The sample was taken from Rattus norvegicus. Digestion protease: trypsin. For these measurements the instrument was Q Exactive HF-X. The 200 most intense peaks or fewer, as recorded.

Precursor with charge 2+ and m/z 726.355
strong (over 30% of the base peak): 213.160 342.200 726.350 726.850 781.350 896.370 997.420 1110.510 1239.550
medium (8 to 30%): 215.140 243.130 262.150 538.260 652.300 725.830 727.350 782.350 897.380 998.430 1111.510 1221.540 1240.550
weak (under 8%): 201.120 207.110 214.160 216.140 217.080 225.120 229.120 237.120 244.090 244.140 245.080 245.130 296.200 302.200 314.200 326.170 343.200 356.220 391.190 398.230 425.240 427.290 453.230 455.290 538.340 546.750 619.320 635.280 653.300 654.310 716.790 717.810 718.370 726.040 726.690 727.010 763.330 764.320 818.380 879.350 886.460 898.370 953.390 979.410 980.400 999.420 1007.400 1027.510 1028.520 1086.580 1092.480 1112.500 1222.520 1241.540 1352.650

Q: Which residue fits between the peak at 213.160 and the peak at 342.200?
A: The gap comes to 129.040. The residue that fits is glutamate (E), residue mass 129.043.

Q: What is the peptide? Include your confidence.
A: VLELTDENFESR
Assignment confidence: secure, 99%

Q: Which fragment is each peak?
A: y2+ = 262.150 | y3+ = 391.190 | y4+ = 538.260 | y5+ = 652.300 | y6+ = 781.350 | y7+ = 896.370 | y8+ = 997.420 | y9+ = 1110.510 | y10+ = 1239.550 | y11+ = 1352.650 | b2+ = 213.160 | b3+ = 342.200 | b4+ = 455.290 | y2-H2O+ = 244.140 | y5-NH3+ = 635.280 | y6-H2O+ = 763.330 | y6-NH3+ = 764.320 | y7-NH3+ = 879.350 | y8-H2O+ = 979.410 | y8-NH3+ = 980.400 | y9-H2O+ = 1092.480 | y9-H2O++ = 546.750 | y10-H2O+ = 1221.540 | y10-NH3+ = 1222.520 | a4+ = 427.290 | prec++ = 726.350 | internal LT = 215.140 | internal TD = 217.080 | internal EN = 244.090 | internal LEL = 356.220 | b3+ iso1 = 343.200 | y5+ iso1 = 653.300 | prec++ iso1 = 726.850 | prec++ iso2 = 727.350 | y6+ iso1 = 782.350 | y7+ iso1 = 897.380 | y8+ iso1 = 998.430 | y9+ iso1 = 1111.510 | y10+ iso1 = 1240.550

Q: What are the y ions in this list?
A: y2, y3, y4, y5, y6, y7, y8, y9, y10 and y11.